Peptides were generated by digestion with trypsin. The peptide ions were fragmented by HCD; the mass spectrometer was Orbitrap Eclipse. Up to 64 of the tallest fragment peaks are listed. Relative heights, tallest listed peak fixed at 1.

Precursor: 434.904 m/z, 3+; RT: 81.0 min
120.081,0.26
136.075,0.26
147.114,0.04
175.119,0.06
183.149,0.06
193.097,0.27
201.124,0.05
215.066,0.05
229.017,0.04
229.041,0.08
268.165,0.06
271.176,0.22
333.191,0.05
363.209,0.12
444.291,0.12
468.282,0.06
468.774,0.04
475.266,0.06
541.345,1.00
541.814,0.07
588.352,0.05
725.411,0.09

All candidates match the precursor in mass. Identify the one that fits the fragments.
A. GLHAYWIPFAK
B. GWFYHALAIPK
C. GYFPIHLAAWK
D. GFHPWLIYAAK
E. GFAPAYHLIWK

Answer: C, GYFPIHLAAWK.

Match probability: 99%
Identified fragments: 147.11 is y(1) | 333.19 is y(2) | 475.27 is y(4) | 588.35 is y(5) | 725.41 is y(6) | 363.21 is y(6) 2+ | 468.28 is y(8) 2+ | 541.81 is y(9) 2+ | 193.10 is a(2) | 120.08 is immonium F | 136.08 is immonium Y